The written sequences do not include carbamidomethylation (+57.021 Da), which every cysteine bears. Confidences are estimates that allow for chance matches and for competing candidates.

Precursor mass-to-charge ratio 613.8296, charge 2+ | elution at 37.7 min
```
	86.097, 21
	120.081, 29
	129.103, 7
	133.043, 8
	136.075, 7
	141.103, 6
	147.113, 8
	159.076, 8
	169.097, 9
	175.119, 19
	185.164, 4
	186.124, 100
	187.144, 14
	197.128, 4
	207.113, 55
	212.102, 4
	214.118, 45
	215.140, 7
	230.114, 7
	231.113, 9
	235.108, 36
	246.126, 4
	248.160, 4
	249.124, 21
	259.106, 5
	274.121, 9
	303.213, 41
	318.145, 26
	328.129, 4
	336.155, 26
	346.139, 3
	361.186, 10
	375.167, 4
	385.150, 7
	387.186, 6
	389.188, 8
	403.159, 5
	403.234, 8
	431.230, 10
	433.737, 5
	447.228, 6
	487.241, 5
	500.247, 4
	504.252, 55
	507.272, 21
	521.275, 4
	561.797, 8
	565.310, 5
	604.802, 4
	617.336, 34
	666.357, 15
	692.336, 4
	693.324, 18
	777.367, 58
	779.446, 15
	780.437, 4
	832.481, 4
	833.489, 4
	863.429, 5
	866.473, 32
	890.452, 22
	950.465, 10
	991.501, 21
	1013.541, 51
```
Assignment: NVFSLTFDKR
Match confidence: secure, 99%
PTMs: none; Matched intensity: 40%; Backbone bonds with an ion: 7 of 9; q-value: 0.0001; Order taken from the database: N1-V2, F7-D8
Assignments:
y1	175.119
y2	303.213
y4	565.310
y5	666.357
y6	779.446
y7	866.473
y7^2	433.737
y8	1013.541
y8^2	507.272
b2	214.118
b3	361.186
a2	186.124
imm(L/I)	86.097
imm(F)	120.081
Likely co-fragmented peptide: SFTLCIGSNAR (2+, m/z 613.30): b2 235.108, b3 336.155, y4 447.228, y5 504.252, y6 617.336, y7 777.367, y8 890.452, y9 991.501

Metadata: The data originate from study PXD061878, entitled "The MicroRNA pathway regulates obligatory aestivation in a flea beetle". Species sampled: Psylliodes chrysocephalus. Recorded for this sample: material: whole body, adult females (pool of 4). Peptides were generated by digestion with trypsin. MS2 spectra: HCD, acquired on Q Exactive.